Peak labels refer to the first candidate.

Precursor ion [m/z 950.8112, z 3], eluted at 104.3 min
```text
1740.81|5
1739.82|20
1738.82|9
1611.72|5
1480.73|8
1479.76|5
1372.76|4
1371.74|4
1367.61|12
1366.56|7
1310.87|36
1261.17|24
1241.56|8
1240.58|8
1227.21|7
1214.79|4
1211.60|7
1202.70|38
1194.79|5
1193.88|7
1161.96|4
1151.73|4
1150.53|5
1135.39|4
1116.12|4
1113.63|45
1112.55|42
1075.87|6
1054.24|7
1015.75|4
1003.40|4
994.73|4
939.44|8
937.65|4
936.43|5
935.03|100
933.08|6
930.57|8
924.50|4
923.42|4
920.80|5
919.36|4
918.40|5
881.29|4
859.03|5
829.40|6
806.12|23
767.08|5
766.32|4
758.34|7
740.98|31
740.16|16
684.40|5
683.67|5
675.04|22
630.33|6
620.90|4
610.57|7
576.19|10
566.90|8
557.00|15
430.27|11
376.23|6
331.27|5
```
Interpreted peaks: 331.27 is y3 +VGR, 430.27 is y4 +V, 630.33 is y6 +TV, 758.34 is y7 +Q, 829.40 is y8 +A, 1112.55 is y10 +PW, 557.00 is y10^2, 1240.58 is y11 +Q, 620.90 is y11^2, 1371.74 is y12 +M, 924.50 is y16^2, 1003.40 is b7, 1150.53 is b8 +F, 576.19 is b8^2, 1366.56 is b10 +SE, 1479.76 is b11 +I, 740.16 is b11^2, 806.12 is b12^2 +M, 1738.82 is b13 +Q, 918.40 is b14^2 +P, 1241.56 is y11+i
Potential peptides:
1) [+229.1629]-GFFDYGSFSEIMQPWAQTVVVGR [99%]
Modifications: a TMT 6/10/11-plex tag on the N-terminus; Precursor error: +2.4 ppm; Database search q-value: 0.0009; Species: Homo sapiens; Precursor neutral mass: 2849.412 Da; Peptide ends: one end was not made by the enzyme; Stretches of unproven order: G1-S7, S9-E10, T18-V19, V21-R23

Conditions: The biological source of the sample is Homo sapiens. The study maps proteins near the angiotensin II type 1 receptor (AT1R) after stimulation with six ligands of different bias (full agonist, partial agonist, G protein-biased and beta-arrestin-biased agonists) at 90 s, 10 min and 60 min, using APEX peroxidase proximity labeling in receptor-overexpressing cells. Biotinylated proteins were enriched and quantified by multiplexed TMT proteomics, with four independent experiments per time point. The sample was digested using trypsin. Spectra were acquired by CID fragmentation. MS2 resolution: low (0.5 m/z tolerance).